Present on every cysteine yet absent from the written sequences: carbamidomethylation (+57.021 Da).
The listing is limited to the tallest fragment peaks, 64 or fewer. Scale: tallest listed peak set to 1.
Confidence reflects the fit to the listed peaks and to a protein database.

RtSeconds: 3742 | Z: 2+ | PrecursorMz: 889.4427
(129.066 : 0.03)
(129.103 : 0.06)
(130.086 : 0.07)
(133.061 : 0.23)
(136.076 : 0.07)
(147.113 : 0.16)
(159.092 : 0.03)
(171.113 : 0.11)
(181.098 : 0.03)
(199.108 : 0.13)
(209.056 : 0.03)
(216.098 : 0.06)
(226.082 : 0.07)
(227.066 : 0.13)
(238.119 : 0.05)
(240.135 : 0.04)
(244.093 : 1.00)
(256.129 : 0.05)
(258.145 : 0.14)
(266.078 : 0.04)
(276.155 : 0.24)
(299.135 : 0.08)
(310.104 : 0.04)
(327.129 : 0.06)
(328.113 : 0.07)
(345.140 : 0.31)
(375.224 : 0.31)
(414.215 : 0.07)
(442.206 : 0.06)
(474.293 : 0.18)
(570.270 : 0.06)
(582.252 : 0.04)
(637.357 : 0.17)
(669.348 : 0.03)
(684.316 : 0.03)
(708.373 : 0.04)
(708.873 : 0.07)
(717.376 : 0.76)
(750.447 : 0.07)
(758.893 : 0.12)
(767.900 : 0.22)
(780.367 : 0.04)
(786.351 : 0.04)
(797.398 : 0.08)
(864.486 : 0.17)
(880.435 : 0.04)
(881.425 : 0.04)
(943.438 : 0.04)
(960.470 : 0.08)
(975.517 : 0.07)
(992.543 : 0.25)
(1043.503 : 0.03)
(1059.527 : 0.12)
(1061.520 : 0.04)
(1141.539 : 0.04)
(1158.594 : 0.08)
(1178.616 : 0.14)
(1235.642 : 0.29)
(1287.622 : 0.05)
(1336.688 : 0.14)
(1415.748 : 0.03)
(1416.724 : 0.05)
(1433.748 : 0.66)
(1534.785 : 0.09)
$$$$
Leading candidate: DQTPTGWQNLYVVEK - 99%
PTMs: none | Mass error: +1.5 ppm | Explained intensity: 85% | Backbone bonds with an ion: 13 of 14 | Protein match: DNA, SC038 (AO090038000504, Q2U2C8) | Position in protein: 72-86 | Order taken from the database: D1-Q2
Annotation:
m/z 147.113: y1
m/z 276.155: y2
m/z 375.224: y3
m/z 474.293: y4
m/z 637.357: y5
m/z 750.447: y6
m/z 864.486: y7
m/z 992.543: y8
m/z 1178.616: y9
m/z 1235.642: y10
m/z 1336.688: y11
m/z 1433.748: y12
m/z 717.376: y12^2+
m/z 1534.785: y13
m/z 767.900: y13^2+
m/z 244.093: b2
m/z 345.140: b3
m/z 786.351: b7
m/z 1141.539: b10
m/z 129.103: y1-H2O
m/z 130.086: y1-NH3
m/z 258.145: y2-H2O
m/z 975.517: y8-NH3
m/z 1415.748: y12-H2O
m/z 1416.724: y12-NH3
m/z 708.373: y12-H2O^2+
m/z 758.893: y13-H2O^2+
m/z 226.082: b2-H2O
m/z 227.066: b2-NH3
m/z 327.129: b3-H2O
m/z 328.113: b3-NH3
m/z 582.252: b6-H2O
m/z 216.098: a2
m/z 880.435: parent-H2O^2+
m/z 171.113: int TP-CO
m/z 181.098: int TP-H2O
m/z 199.108: int TP
m/z 238.119: int PTG-H2O
m/z 256.129: int PTG
m/z 442.206: int PTGW
m/z 570.270: int PTGWQ
m/z 684.316: int PTGWQN
m/z 136.076: Y immonium
m/z 159.092: W immonium
m/z 708.873: y12-H2O^2+ M+1

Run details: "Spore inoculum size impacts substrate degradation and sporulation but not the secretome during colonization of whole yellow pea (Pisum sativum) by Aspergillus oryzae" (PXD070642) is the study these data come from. The study covers Lathyrus oleraceus and Aspergillus oryzae RIB40. Recorded for this sample: material: aqueous extract of colonized pea; time: 7 days; medium: whole yellow pea (solid-state fermentation). The enzyme used for digestion was trypsin. Run on Orbitrap Exploris 480.